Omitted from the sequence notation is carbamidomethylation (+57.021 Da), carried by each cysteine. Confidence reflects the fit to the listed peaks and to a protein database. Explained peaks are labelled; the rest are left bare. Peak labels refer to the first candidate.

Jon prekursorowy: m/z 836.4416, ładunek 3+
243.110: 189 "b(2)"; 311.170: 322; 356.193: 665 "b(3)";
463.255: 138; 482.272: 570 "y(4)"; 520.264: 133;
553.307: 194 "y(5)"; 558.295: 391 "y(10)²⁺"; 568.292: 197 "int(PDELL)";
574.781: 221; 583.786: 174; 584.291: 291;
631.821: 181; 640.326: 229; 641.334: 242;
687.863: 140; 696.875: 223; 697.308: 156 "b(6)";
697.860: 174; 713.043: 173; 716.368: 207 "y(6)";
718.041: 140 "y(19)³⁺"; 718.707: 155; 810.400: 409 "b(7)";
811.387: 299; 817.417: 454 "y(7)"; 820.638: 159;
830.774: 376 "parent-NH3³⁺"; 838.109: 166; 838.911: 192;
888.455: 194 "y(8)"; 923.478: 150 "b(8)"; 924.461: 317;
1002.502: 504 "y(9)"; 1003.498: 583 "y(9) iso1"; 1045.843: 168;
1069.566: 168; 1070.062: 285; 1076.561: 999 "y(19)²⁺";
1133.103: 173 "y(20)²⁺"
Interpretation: QNIPDELLNEILINATYAPTHK
How sure: 99%
Modifications: none; Theoretical neutral mass: 2506.3068 Da; Precursor error: -1.5 ppm; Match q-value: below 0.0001; Precursor neutral mass: 2506.303 Da; Order not fixed by the main ion series: Q1-N2, P4-E6, N9-L12, P19-K22

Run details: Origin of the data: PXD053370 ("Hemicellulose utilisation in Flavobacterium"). Material from Flavobacterium sp. F52 was analysed. The sample: strain: DSM2064 (UW101); material: whole cells; medium: minimal A medium with glucose. Cleaved with trypsin. MS instrument: Orbitrap Fusion.